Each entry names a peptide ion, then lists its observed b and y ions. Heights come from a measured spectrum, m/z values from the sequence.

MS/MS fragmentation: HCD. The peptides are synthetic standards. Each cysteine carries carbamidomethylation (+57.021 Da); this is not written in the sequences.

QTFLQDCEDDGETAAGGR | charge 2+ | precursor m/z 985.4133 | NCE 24
(175.119 5) "y1"
(230.114 23) "b2"
(232.140 11) "y2"
(289.162 53) "y3"
(360.199 42) "y4"
(377.182 25) "b3"
(431.236 26) "y5"
(490.266 23) "b4"
(532.284 37) "y6"
(618.325 15) "b5"
(619.241 3) "y12 2+"
(661.326 6) "y7"
(718.348 35) "y8"
(733.352 12) "b6"
(740.784 22) "y14 2+"
(797.326 14) "y15 2+"
(833.375 21) "y9"
(870.860 34) "y16 2+"
(893.382 2) "b7"
(921.384 5) "y17 2+"
(948.402 32) "y10"
(1022.425 3) "b8"
(1077.444 24) "y11"
(1137.452 4) "b9"
(1237.475 47) "y12"
(1252.479 6) "b10"
(1352.502 100) "y13"
(1438.543 5) "b12"
(1480.561 57) "y14"
(1539.590 3) "b13"
(1593.645 27) "y15"
(1610.628 5) "b14"
(1681.665 7) "b15"
(1740.713 15) "y16"

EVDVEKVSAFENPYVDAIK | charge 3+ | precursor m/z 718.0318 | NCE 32
(147.113 17) "y1"
(229.118 17) "b2"
(260.197 4) "y2"
(331.234 17) "y3"
(344.145 17) "b3"
(403.226 47) "y7 2+"
(443.214 26) "b4"
(443.729 10) "b8 2+"
(446.261 21) "y4"
(460.248 3) "y8 2+"
(545.329 25) "y5"
(708.393 26) "y6"
(790.920 4) "y14 2+"
(799.420 4) "b7"
(805.445 100) "y7"
(919.488 28) "y8"
(957.489 4) "b9"
(962.489 12) "y17 2+"
(1048.531 10) "y9"
(1195.599 4) "y10"
(1233.600 3) "b11"
(1266.636 3) "y11"
(1353.668 8) "y12"

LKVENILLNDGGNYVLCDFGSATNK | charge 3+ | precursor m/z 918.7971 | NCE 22
(147.113 6) "y1"
(242.186 8) "b2"
(261.156 17) "y2"
(341.255 2) "b3"
(362.203 21) "y3"
(405.758 1) "b7 2+"
(433.241 17) "y4"
(470.297 4) "b4"
(500.214 18) "y9 2+"
(519.321 1) "b9 2+"
(520.273 14) "y5"
(556.756 29) "y10 2+"
(576.835 2) "b10 2+"
(577.294 35) "y6"
(584.340 9) "b5"
(606.290 11) "y11 2+"
(633.856 2) "b12 2+"
(687.822 10) "y12 2+"
(690.878 22) "b13 2+"
(697.424 25) "b6"
(724.362 22) "y7"
(744.843 4) "y13 2+"
(772.409 56) "b14 2+"
(801.865 4) "y15 2+"
(810.508 23) "b7"
(821.944 34) "b15 2+"
(839.389 34) "y8"
(859.378 2) "y16 2+"
(878.486 12) "b16 2+"
(916.399 6) "y17 2+"
(923.592 17) "b8"
(958.501 3) "b17 2+"
(972.941 5) "y18 2+"
(999.420 71) "y9"
(1016.014 4) "b18 2+"
(1029.484 4) "y19 2+"
(1037.635 5) "b9"
(1089.549 4) "b19 2+"
(1112.504 100) "y10"
(1118.059 1) "b20 2+"
(1152.662 4) "b10"
(1209.684 2) "b11"
(1211.573 30) "y11"
(1247.618 1) "b23 2+"
(1266.705 3) "b12"
(1374.636 6) "y12"
(1380.748 7) "b13"
(1543.812 4) "b14"
(1642.880 4) "b15"
(1755.964 1) "b16"

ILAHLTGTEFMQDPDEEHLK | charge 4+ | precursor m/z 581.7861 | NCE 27
(147.113 7) "y1"
(227.175 14) "b2"
(260.197 5) "y2"
(274.681 1) "b5 2+"
(298.213 1) "b3"
(325.205 2) "b6 2+"
(328.174 2) "y5 2+"
(353.716 1) "b7 2+"
(370.840 1) "y9 3+"
(385.688 1) "y6 2+"
(397.256 7) "y3"
(404.240 3) "b8 2+"
(414.520 6) "y10 3+"
(434.214 100) "y7 2+"
(435.271 9) "b4"
(463.543 10) "y11 3+"
(468.761 17) "b9 2+"
(491.727 21) "y8 2+"
(526.298 7) "y4"
(542.295 15) "b10 2+"
(548.355 7) "b5"
(555.757 23) "y9 2+"
(607.816 2) "b11 2+"
(621.277 31) "y10 2+"
(649.403 6) "b6"
(655.341 11) "y5"
(676.311 1) "y17 3+"
(694.811 28) "y11 2+"
(699.990 11) "y18 3+"
(706.425 8) "b7"
(726.677 1) "b19 3+"
(729.358 1) "b13 2+"
(737.684 14) "y19 3+"
(759.332 6) "y12 2+"
(770.368 11) "y6"
(807.472 11) "b8"
(809.856 1) "y13 2+"
(838.367 4) "y14 2+"
(867.421 79) "y7"
(888.891 3) "y15 2+"
(936.515 35) "b9"
(945.433 3) "y16 2+"
(964.441 2) "b17 2+"
(982.448 36) "y8"
(1083.583 18) "b10"
(1110.506 10) "y9"
(1214.624 3) "b11"
(1241.547 2) "y10"

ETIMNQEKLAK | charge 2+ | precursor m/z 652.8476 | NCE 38
(147.113 64) "y1"
(218.150 66) "y2"
(231.098 87) "b2"
(331.234 51) "y3"
(344.182 21) "b3"
(415.740 10) "y7 2+"
(459.329 60) "y4"
(537.802 5) "y9 2+"
(588.372 39) "y5"
(589.265 3) "b5"
(716.430 28) "y6"
(830.473 87) "y7"
(846.366 3) "b7"
(961.514 100) "y8"
(1074.598 22) "y9"
(1087.545 4) "b9"

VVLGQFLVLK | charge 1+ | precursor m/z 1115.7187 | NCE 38
(147.113 27) "y1"
(199.144 100) "b2"
(260.197 47) "y2"
(312.228 44) "b3"
(359.265 29) "y3"
(369.250 21) "b4"
(472.349 22) "y4"
(497.308 41) "b5"
(619.418 18) "y5"
(644.377 55) "b6"
(757.461 14) "b7"

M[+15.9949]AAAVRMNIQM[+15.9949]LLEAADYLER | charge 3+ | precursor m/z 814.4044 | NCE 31
(175.119 47) "y1"
(219.080 35) "b2"
(290.117 17) "b3"
(304.162 7) "y2"
(361.154 6) "b4"
(417.246 6) "y3"
(431.207 7) "b8 2+"
(460.222 5) "b5"
(487.749 9) "b9 2+"
(551.778 38) "b10 2+"
(580.309 46) "y4"
(616.324 11) "b6"
(625.296 80) "b11 2+"
(681.838 10) "b12 2+"
(695.336 15) "y5"
(766.373 47) "y6"
(837.410 70) "y7"
(838.420 20) "b15 2+"
(861.407 16) "b8"
(966.453 100) "y8"
(974.491 31) "b9"
(991.495 13) "y16 2+"
(1041.030 7) "y17 2+"
(1079.537 67) "y9"
(1102.550 24) "b10"
(1112.067 16) "y19 2+"
(1192.621 20) "y10"
(1339.656 6) "y11"